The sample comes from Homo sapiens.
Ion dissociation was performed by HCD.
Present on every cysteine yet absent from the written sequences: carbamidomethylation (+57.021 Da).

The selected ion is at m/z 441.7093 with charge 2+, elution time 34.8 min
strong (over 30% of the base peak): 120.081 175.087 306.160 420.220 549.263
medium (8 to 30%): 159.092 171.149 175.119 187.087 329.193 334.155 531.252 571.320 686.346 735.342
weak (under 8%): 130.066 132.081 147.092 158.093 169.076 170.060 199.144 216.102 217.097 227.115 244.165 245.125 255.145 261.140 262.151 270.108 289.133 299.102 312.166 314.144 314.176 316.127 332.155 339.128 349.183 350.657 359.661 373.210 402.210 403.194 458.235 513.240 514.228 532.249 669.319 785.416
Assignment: FWEASSR
Confidence: secure
Close rivals: none found
Modified residues: none; Elemental formula: C40H55N11O12; Protein match: Lon protease homolog, mitochondrial (LONP1, P36776); Residues: 68-74; Protein's organism: Homo sapiens; Neutral mass: 881.404 Da; Residues whose order the peaks leave open: none
Labelled peaks: 175.119 y1 | 262.151 y2 | 349.183 y3 | 420.220 y4 | 549.263 y5 | 735.342 y6 | 334.155 b2 | 158.093 y1-NH3 | 245.125 y2-NH3 | 332.155 y3-NH3 | 402.210 y4-H2O | 403.194 y4-NH3 | 531.252 y5-H2O | 359.661 y6-NH3(2+) | 306.160 a2 | 316.127 int WE | 120.081 immonium F | 159.092 immonium W